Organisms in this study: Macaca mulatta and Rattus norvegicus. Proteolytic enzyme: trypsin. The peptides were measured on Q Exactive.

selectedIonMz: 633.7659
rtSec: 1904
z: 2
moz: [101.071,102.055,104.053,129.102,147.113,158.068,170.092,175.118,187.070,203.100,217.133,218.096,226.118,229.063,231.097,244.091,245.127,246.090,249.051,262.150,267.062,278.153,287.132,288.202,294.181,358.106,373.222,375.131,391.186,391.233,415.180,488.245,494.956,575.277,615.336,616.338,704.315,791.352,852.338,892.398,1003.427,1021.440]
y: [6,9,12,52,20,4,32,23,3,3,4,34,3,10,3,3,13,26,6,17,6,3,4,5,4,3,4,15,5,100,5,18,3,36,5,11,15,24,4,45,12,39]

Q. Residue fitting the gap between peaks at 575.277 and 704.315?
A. The gap is 129.038, which matches glutamate (E), residue mass 129.043.

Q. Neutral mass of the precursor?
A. 1265.517 Da, found by subtracting 1.00728 from the m/z and multiplying the difference by 2.

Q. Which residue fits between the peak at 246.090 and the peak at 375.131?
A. With a residue mass of 129.043, glutamate (E) matches the gap of 129.041.

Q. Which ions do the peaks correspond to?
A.
imm. E: 102.055
imm. M: 104.053
y_1: 175.118
int. ET-CO: 203.100
a_2: 218.096
b_2-NH3: 229.063
int. ET: 231.097
b_2: 246.090
y_2: 262.150
b_3-NH3: 358.106
b_3: 375.131
y_4: 488.245
y_5: 575.277
y_6: 704.315
y_7: 791.352
y_8: 892.398
y_9-H2O: 1003.427
y_9: 1021.440

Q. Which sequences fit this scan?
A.
- NMETSESPESR (0.99)

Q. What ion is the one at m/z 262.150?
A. The peak at m/z 262.150 is the ion y_2, which here means the last 2 residues (SR), charge 1+.